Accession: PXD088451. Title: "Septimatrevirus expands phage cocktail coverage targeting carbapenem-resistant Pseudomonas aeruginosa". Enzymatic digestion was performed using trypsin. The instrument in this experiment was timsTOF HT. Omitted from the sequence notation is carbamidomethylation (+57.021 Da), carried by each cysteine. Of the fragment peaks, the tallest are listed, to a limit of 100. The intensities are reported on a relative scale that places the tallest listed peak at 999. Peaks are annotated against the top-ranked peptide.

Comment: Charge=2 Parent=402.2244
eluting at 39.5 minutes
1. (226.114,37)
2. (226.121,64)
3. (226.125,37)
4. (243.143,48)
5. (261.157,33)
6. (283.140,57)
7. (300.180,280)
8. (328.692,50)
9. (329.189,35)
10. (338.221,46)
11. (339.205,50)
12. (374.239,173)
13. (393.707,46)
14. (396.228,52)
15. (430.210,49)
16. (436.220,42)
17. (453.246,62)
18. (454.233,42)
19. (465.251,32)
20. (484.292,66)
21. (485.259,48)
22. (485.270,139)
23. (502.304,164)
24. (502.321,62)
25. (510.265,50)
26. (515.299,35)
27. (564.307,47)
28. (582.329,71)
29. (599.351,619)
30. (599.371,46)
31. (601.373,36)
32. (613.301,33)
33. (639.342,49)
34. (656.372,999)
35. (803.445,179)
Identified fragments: 226.121 = int PQ, 243.143 = y4-NH3 2+, 261.157 = y2, 283.140 = int GPQ, 300.180 = y5 2+, 328.692 = y6 2+, 339.205 = int PQL, 374.239 = y3, 393.707 = precursor-NH3 2+, 396.228 = int GPQL, 430.210 = b4, 453.246 = int PQLN, 484.292 = y4-H2O, 485.270 = y4-NH3, 502.304 = y4, 582.329 = y5-NH3, 599.351 = y5, 639.342 = y6-NH3, 656.372 = y6, 803.445 = precursor
Peptide call: FGPQLNK
Chance of being right: 99%
Other contenders: none found
Modified residues: none
Mass error: +0.6 ppm
Cleavages seen: 5 of 6
Observed mass: 802.434 Da
Order taken from the database: N6-K7